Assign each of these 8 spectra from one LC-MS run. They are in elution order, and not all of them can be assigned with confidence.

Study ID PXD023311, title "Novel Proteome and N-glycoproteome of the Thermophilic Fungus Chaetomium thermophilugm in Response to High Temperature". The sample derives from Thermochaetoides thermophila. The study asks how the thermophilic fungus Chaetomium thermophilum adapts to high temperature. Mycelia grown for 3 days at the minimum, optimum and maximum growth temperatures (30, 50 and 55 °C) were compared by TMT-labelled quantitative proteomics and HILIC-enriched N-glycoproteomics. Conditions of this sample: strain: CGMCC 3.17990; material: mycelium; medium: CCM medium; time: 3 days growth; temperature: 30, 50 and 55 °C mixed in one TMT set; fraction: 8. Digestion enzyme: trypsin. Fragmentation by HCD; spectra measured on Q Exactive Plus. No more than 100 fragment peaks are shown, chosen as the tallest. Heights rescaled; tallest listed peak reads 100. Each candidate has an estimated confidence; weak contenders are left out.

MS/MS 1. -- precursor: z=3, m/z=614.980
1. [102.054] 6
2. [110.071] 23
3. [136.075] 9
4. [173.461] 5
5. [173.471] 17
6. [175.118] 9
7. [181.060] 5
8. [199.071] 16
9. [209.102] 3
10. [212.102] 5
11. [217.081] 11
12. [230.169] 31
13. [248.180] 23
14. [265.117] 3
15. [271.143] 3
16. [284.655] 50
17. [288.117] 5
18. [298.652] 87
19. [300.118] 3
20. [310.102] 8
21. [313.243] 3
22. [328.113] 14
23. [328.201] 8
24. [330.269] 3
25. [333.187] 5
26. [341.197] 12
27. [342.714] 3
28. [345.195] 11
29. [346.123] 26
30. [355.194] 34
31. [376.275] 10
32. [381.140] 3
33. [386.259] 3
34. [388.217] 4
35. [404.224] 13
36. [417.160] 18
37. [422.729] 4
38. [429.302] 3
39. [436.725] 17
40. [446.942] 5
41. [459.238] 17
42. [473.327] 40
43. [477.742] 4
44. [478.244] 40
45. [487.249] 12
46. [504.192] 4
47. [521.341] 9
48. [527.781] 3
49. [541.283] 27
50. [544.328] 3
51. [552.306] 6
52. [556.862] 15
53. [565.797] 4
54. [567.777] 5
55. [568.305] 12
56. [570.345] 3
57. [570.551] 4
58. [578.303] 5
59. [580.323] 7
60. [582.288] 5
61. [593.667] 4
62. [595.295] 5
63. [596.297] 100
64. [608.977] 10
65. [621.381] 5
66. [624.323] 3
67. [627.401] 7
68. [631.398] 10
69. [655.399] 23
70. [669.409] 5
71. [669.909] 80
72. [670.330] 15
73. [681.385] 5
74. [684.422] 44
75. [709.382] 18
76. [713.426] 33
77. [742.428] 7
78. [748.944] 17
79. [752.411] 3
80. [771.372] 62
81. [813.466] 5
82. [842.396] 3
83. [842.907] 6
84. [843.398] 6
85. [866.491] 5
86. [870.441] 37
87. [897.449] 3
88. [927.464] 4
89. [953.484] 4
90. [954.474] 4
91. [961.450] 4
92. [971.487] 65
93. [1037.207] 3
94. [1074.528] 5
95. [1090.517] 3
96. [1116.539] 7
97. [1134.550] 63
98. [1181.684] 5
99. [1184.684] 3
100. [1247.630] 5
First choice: (tmt)-N(deam)GGHIYTVTEHAGTR
ID confidence: almost certain
Marked peaks: immonium E (102.054) | immonium H (110.071) | immonium Y (136.075) | y(1)+ (175.118) | int(HA) (209.102) | intact tag (230.169) | int(YT) (265.117) | y(5)++ (271.143) | b(4)++ (298.652) | y(3)+ (333.187) | b(1)+ (345.195) | b(5)++ (355.194) | y(4)+ (404.224) | b(6)++ (436.725) | b(3)+ (459.238) | b(7)-H2O++ (478.244) | b(7)++ (487.249) | b(8)-H2O++ (527.781) | y(5)+ (541.283) | y(10)++ (567.777) | a(4)+ (568.305) | b(9)-H2O++ (578.303) | b(4)+ (596.297) | prec-H2O+++ (608.977) | y(11)++ (624.323) | y(6)+ (670.330) | a(5)+ (681.385) | b(5)+ (709.382) | y(7)+ (771.372) | y(8)+ (870.441) | y(9)-H2O+ (953.484) | y(9)+ (971.487) | y(10)-H2O+ (1116.539) | y(10)+ (1134.550) | y(11)+ (1247.630)

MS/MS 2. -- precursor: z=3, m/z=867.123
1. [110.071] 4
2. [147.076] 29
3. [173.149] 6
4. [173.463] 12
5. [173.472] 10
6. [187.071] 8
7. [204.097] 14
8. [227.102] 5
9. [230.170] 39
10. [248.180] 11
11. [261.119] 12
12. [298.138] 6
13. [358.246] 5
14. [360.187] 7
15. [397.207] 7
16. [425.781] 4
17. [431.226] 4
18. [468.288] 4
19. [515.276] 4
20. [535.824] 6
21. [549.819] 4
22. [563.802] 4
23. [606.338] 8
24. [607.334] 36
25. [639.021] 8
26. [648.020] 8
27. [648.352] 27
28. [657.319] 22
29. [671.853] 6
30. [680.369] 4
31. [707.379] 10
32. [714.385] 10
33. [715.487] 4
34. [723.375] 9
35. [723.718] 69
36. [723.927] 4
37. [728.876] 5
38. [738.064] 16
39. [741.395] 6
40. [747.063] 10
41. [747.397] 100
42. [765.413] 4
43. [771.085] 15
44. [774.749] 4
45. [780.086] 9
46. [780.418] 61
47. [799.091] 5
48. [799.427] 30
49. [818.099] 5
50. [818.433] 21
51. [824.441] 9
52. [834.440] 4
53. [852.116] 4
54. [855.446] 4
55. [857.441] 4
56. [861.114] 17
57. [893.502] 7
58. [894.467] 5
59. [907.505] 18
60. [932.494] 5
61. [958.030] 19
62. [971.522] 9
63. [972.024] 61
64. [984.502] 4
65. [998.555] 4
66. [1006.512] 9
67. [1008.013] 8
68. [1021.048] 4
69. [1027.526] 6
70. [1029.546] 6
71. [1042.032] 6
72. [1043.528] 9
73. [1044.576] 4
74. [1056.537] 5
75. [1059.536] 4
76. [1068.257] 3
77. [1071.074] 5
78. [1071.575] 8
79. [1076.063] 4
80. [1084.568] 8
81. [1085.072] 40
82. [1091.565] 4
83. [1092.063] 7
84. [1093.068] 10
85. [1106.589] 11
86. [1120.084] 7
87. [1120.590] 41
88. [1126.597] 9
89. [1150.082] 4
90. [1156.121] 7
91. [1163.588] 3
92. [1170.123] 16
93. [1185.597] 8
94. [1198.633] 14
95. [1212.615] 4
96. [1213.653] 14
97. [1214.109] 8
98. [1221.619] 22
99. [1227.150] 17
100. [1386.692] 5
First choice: unassigned

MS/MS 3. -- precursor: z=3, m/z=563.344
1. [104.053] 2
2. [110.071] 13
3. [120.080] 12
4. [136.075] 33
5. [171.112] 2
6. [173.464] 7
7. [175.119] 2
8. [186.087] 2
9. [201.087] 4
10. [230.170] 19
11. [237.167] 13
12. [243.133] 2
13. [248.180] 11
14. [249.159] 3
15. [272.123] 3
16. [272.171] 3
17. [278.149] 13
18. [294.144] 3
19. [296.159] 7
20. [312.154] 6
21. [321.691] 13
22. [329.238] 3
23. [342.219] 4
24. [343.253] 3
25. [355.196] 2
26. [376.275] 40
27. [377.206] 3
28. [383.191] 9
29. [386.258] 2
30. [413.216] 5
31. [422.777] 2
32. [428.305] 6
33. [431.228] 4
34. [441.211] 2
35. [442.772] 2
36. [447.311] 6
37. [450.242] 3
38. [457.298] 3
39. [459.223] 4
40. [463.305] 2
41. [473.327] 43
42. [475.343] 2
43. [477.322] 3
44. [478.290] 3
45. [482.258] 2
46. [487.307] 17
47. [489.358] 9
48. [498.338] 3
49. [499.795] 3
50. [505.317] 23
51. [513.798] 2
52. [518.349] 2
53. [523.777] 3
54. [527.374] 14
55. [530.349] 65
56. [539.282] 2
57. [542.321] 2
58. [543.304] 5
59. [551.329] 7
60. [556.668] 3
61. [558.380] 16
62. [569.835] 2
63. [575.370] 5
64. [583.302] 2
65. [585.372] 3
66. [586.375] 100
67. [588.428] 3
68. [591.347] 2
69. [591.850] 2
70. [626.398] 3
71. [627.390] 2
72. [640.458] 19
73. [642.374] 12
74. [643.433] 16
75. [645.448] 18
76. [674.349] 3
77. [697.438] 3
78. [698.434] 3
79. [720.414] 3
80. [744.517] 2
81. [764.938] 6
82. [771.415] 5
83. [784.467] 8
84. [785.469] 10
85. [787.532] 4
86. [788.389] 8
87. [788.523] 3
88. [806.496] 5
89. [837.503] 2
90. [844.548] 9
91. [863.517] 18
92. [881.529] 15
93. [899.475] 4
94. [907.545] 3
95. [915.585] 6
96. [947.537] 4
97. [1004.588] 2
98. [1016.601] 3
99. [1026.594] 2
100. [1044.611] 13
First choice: (tmt)-ISGVPPTYLGPK(tmt) selected as M+1
ID confidence: almost certain
Marked peaks: immonium Y (136.075) | int(LG) (171.112) | intact tag (230.170) | y(2)++ (237.167) | int(PPT-H2O) (278.149) | int(PPT) (296.159) | b(1)+ (343.253) | y(1)+ (376.275) | int(YLGP) (431.228) | int(PPTY) (459.223) | y(2)+ (473.327) | b(3)+ (487.307) | y(3)+ (530.349) | y(8)-H2O++ (542.321) | y(8)++ (551.329) | a(4)+ (558.380) | b(4)+ (586.375) | y(4)+ (643.433) | y(5)+ (806.496) | b(7)-H2O+ (863.517) | b(7)+ (881.529) | y(6)+ (907.545) | y(7)+ (1004.588)

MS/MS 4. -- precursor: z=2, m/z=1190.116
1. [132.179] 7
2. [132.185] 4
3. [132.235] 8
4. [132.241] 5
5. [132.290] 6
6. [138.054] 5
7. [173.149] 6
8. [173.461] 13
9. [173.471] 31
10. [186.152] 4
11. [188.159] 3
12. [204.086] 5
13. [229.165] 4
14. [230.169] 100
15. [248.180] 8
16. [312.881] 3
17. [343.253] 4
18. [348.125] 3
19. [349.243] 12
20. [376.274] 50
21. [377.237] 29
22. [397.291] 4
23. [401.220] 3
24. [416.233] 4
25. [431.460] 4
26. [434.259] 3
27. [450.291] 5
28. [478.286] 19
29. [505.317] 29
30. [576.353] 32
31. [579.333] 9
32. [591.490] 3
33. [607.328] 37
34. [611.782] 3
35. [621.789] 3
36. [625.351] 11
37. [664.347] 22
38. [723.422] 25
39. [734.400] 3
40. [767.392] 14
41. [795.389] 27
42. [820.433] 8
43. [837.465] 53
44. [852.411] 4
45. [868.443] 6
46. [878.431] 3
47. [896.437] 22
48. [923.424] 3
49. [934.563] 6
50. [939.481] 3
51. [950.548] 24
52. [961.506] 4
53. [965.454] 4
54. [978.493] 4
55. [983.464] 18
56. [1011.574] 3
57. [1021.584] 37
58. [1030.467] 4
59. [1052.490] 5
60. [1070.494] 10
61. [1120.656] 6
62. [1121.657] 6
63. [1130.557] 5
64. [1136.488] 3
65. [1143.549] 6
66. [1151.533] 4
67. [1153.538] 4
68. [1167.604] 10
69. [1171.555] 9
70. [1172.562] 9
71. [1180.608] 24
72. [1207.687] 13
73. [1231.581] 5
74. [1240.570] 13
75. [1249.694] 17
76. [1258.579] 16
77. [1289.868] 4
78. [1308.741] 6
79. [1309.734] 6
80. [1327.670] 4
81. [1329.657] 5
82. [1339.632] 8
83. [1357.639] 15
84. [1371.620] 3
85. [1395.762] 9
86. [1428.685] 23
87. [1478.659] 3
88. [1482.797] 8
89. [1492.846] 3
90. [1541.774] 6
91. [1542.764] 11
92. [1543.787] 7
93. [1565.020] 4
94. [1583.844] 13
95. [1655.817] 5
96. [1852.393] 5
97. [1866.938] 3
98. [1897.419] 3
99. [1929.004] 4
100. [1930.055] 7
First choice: (tmt)-FTEGMTSSTSVAINFAEK(tmt) selected as M+1
ID confidence: almost certain
Marked peaks: intact tag (230.169) | a(1)+ (349.243) | y(1)+ (376.274) | b(1)+ (377.237) | a(2)+ (450.291) | b(2)+ (478.286) | y(2)+ (505.317) | y(3)+ (576.353) | a(3)+ (579.333) | b(3)+ (607.328) | b(4)+ (664.347) | y(4)+ (723.422) | a(5)+ (767.392) | b(5)+ (795.389) | y(5)-NH3+ (820.433) | y(5)+ (837.465) | a(6)+ (868.443) | b(6)-H2O+ (878.431) | b(6)+ (896.437) | y(6)+ (950.548) | b(7)-H2O+ (965.454) | b(7)+ (983.464) | y(7)+ (1021.584) | b(8)-H2O+ (1052.490) | b(8)+ (1070.494) | y(8)+ (1120.656) | y(8)+ M+1 (1121.657) | a(9)+ (1143.549) | b(9)-H2O+ (1153.538) | b(9)+ (1171.555) | b(9)+ M+1 (1172.562) | prec-H2O++ (1180.608) | y(9)+ (1207.687) | b(10)-H2O+ (1240.570) | b(10)+ (1258.579) | y(10)+ (1308.741) | y(10)+ M+1 (1309.734) | a(11)+ (1329.657) | b(11)-H2O+ (1339.632) | b(11)+ (1357.639) | y(11)+ (1395.762) | b(12)+ (1428.685) | y(12)+ (1482.797) | b(13)+ (1541.774) | b(13)+ M+1 (1542.764) | y(13)+ (1583.844) | b(14)+ (1655.817)

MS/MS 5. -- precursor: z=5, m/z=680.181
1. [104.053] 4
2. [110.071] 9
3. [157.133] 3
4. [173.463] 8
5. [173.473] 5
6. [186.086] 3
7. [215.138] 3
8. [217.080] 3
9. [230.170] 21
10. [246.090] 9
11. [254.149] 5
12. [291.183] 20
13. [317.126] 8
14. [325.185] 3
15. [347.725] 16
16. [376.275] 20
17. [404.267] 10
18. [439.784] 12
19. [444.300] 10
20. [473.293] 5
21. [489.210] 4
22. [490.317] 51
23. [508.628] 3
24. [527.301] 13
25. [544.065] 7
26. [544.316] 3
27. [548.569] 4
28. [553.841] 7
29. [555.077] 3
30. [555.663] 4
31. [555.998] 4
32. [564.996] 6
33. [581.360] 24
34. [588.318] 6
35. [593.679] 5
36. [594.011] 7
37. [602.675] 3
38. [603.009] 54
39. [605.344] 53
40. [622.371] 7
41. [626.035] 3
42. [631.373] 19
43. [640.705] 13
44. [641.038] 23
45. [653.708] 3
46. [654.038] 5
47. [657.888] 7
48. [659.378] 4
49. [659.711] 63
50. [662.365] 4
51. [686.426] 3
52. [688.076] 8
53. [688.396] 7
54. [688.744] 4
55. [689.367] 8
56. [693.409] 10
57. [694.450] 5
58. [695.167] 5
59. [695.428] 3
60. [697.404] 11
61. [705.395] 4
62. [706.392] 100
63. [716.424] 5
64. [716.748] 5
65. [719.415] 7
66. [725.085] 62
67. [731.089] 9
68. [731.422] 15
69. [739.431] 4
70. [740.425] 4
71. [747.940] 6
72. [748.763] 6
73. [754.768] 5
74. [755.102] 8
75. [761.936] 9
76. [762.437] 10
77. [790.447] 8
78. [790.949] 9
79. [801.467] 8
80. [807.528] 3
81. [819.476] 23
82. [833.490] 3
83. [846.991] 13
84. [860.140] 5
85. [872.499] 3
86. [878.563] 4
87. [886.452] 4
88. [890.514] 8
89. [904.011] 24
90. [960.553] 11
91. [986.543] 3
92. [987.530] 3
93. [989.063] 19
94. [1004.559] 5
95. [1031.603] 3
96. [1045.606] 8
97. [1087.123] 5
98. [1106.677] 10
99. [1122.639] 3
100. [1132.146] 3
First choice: (tmt)-TIHILAIDHAAHGLNIGLTAMNALTN(deam)NK(tmt)
ID confidence: almost certain
Marked peaks: immonium M (104.053) | immonium H (110.071) | int(NA) (186.086) | int(LT) (215.138) | int(TN(deam)) (217.080) | intact tag (230.170) | int(MN) (246.090) | b(3)++ (291.183) | int(AMN) (317.126) | b(4)++ (347.725) | y(1)+ (376.275) | b(5)++ (404.267) | b(6)++ (439.784) | b(2)+ (444.300) | y(2)-NH3+ (473.293) | y(2)+ (490.317) | b(13)+++ (527.301) | b(8)++ (553.841) | b(14)+++ (564.996) | b(3)+ (581.360) | y(3)-NH3+ (588.318) | b(15)+++ (603.009) | y(3)+ (605.344) | b(9)++ (622.371) | b(16)+++ (640.705) | b(16)+++ M+1 (641.038) | b(10)++ (657.888) | b(17)+++ (659.711) | y(4)-NH3+ (689.367) | b(11)++ (693.409) | b(4)+ (694.450) | b(18)+++ (697.404) | y(4)+ (706.392) | b(19)+++ (731.089) | b(19)+++ M+1 (731.422) | b(20)+++ (754.768) | b(20)+++ M+1 (755.102) | b(12)++ (761.936) | b(12)++ M+1 (762.437) | b(13)++ (790.447) | b(13)++ M+1 (790.949) | y(5)-H2O+ (801.467) | b(5)+ (807.528) | y(5)+ (819.476) | b(14)++ (846.991) | b(23)+++ (860.140) | y(6)-H2O+ (872.499) | b(6)+ (878.563) | y(6)+ (890.514) | b(15)++ (904.011) | b(16)++ (960.553) | y(7)-H2O+ (986.543) | y(7)-NH3+ (987.530) | b(17)++ (989.063) | y(7)+ (1004.559) | b(18)++ (1045.606) | b(19)-H2O++ (1087.123) | b(8)+ (1106.677) | b(20)-H2O++ (1122.639)

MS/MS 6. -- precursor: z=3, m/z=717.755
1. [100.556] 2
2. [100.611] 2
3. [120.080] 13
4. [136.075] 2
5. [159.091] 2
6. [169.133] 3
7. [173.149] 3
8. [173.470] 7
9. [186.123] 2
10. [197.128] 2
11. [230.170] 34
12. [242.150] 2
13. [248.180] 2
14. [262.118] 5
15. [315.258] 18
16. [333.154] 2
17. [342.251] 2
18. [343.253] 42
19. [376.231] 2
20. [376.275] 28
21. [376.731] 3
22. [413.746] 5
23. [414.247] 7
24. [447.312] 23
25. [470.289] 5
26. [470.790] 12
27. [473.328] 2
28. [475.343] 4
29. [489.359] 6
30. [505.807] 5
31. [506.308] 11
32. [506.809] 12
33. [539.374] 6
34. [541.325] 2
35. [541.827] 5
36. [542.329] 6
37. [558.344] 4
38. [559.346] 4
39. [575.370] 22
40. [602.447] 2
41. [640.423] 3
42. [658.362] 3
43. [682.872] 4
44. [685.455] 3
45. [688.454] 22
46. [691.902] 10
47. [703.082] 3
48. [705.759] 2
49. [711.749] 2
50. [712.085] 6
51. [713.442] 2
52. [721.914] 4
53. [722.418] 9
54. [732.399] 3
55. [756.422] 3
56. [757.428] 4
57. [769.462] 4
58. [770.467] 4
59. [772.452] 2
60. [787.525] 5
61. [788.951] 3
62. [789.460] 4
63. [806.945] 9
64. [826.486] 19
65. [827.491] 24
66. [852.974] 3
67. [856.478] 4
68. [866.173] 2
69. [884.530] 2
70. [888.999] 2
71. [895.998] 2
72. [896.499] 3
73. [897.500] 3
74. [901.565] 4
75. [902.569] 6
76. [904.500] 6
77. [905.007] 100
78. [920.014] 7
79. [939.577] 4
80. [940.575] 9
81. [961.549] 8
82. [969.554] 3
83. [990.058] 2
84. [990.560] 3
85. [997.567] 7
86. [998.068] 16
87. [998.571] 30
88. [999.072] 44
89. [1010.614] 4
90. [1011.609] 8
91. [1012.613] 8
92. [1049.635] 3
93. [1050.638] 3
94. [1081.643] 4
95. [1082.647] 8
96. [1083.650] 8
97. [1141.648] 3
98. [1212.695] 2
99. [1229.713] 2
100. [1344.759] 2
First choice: not identified

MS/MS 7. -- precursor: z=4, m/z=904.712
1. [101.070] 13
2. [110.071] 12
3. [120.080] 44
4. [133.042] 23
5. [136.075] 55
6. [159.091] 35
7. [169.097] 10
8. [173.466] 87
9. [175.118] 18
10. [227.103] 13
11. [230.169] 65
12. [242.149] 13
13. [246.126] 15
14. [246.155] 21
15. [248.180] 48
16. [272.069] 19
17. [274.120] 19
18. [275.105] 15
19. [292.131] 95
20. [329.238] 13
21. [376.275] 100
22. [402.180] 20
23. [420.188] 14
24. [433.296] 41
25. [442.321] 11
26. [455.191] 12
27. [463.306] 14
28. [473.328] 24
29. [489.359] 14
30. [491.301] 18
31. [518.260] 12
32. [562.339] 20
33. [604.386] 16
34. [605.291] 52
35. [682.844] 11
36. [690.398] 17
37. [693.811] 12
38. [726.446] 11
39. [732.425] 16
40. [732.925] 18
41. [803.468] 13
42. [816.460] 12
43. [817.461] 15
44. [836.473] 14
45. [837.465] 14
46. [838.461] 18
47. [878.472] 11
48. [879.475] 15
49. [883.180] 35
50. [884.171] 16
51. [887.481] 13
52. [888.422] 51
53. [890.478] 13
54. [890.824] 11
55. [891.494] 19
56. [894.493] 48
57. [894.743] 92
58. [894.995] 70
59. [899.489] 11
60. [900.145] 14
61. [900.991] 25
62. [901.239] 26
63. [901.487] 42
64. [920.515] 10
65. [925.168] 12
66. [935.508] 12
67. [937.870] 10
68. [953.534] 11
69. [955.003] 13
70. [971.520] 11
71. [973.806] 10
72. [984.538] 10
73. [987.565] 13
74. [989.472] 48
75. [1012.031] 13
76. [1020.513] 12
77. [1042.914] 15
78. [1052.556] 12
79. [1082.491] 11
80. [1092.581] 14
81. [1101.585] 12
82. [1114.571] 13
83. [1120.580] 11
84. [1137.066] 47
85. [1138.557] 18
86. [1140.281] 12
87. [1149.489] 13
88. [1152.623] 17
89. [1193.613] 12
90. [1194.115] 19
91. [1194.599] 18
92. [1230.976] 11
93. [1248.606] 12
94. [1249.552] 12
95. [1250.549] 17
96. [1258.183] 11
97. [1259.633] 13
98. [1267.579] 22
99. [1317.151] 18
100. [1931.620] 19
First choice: (tmt)-DFPLATLPETRPETSC(cam)LDIMNFFQEGK(tmt) selected as M+1
ID confidence: highly likely
Marked peaks: immonium Q (101.070) | immonium F (120.080) | immonium C(cam) (133.042) | intact tag (230.169) | y(1)+ (376.275) | y(2)+ (433.296) | y(3)+ (562.339) | y(4)+ (690.398) | y(5)+ (837.465) | y(5)+ M+1 (838.461) | b(14)-H2O++ (890.478) | b(14)++ (899.489) | y(6)+ (984.538) | b(7)+ (987.565) | b(18)++ (1137.066) | b(19)++ (1193.613) | b(19)++ M+1 (1194.115)

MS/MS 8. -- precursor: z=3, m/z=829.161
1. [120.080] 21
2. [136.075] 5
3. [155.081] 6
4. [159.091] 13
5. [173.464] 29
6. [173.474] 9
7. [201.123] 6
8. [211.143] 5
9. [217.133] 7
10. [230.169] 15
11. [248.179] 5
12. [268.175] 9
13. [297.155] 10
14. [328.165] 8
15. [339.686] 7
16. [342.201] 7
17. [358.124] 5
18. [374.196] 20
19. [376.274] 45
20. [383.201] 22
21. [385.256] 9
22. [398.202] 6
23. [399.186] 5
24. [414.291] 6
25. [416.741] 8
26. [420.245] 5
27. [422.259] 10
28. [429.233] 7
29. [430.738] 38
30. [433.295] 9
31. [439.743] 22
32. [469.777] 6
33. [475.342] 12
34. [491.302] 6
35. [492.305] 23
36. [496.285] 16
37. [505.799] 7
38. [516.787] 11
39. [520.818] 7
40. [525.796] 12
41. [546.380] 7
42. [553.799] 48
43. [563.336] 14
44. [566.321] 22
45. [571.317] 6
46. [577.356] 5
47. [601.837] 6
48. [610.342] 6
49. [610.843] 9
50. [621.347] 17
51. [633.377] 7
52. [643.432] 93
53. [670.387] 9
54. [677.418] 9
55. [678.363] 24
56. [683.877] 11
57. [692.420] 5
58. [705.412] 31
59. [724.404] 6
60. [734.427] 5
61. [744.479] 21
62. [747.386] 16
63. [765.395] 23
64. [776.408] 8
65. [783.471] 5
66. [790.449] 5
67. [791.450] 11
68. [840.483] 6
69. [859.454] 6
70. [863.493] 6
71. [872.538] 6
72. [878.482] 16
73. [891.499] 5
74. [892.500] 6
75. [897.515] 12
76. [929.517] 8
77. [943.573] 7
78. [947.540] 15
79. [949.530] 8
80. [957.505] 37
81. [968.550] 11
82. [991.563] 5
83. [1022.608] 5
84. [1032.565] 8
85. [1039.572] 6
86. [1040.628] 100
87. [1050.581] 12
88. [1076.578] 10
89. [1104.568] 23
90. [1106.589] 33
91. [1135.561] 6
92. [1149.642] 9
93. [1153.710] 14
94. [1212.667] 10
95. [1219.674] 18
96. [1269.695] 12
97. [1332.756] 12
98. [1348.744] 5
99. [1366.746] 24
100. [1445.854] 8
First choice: (tmt)-YID(cam)SILDLLLPAQTPGIK(tmt)
ID confidence: less likely
Marked peaks: immonium Y (136.075) | intact tag (230.169) | int(PAQ) (297.155) | int(ILD) (342.201) | y(1)+ (376.274) | int(PAQT) (398.202) | int(SILD) (429.233) | y(8)++ (520.818) | y(3)+ (546.380) | y(9)++ (577.356) | y(4)+ (643.432) | b(3)+ (678.363) | y(5)+ (744.479) | b(4)-H2O+ (747.386) | b(4)+ (765.395) | y(6)+ (872.538) | b(5)+ (878.482) | y(7)+ (943.573) | b(6)+ (991.563) | y(8)-H2O+ (1022.608) | y(8)+ (1040.628) | b(7)+ (1106.589) | y(9)+ (1153.710) | b(8)+ (1219.674) | b(9)+ (1332.756) | b(10)+ (1445.854)